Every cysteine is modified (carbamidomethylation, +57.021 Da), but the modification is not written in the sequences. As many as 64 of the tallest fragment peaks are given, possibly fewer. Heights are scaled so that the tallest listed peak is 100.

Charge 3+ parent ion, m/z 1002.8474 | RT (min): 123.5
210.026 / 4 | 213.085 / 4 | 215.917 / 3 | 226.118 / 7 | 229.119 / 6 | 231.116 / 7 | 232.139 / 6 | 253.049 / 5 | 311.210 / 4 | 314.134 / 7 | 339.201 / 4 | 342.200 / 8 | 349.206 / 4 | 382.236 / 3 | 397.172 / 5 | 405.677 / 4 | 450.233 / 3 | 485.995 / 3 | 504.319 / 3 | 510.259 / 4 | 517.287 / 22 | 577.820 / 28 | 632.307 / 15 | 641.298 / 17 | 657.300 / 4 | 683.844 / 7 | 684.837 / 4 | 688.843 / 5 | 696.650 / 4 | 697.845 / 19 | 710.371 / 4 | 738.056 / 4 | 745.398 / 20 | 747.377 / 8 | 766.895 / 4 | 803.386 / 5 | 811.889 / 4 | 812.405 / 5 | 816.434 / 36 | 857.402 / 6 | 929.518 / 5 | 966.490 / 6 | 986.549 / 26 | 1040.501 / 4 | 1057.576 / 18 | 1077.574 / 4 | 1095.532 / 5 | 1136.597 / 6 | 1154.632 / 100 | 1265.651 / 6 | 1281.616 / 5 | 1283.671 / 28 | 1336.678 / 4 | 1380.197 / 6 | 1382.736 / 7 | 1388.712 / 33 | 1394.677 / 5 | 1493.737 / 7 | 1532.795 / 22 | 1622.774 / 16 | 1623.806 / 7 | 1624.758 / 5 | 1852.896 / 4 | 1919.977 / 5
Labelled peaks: 232.139 y2 | 517.287 y4 | 632.307 y5 | 745.398 y6 | 816.434 y7 | 929.518 y8 | 986.549 y9 | 1057.576 y10 | 1154.632 y11 | 577.820 y11(2+) | 1283.671 y12 | 1382.736 y13 | 1919.977 y18 | 1388.712 y26(2+) | 231.116 b2 | 1852.896 b17 | 1265.651 y12-18 | 1380.197 y26-17(2+) | 213.085 int(PD) | 226.118 int(PAG) | 229.119 int(VE) | 314.134 int(PDT) | 339.201 int(PAGL) | 342.200 int(LVE)
Proposed peptide: MVPDTTIETVHETGLVEPAGLAIDWVGR
Certainty: strong, 90%
Alternative assignments: none
Mods: none | Chemical formula: C133H212N34O43S | Precursor mass error: +1.2 ppm | Explained intensity: 63% | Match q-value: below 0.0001 | Measured neutral mass: 3005.520 Da

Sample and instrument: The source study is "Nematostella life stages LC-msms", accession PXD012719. The analysed material came from Nematostella vectensis. Peptides were generated by digestion with trypsin. MS/MS on Q Exactive, fragmentation by HCD.